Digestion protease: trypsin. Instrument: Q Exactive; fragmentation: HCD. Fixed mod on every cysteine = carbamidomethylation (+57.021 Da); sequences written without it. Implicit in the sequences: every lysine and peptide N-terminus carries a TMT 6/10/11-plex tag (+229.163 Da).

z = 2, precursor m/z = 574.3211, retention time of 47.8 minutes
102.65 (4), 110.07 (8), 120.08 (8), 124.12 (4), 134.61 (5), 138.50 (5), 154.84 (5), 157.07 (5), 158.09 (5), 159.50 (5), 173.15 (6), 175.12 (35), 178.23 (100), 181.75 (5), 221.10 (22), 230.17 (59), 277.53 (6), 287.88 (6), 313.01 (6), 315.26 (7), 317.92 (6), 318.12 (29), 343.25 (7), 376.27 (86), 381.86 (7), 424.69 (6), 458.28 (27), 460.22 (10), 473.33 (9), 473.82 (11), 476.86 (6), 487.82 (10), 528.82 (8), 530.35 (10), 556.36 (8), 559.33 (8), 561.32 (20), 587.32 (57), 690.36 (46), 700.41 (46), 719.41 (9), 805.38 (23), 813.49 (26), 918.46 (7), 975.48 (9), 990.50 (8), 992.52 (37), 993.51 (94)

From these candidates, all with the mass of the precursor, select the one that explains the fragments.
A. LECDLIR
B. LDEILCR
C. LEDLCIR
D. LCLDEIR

Answer: B
Matching b and y ions: 3 for A, 9 for B, 6 for C and 3 for D.

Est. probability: 99%
Labelled peaks: 158.09 y1-NH3; 175.12 y1; 230.17 cleaved tag; 315.26 a1; 318.12 y2-NH3; 343.25 b1; 458.28 b2; 559.33 a3; 561.32 y4; 587.32 b3; 690.36 y5; 700.41 b4; 805.38 y6; 813.49 b5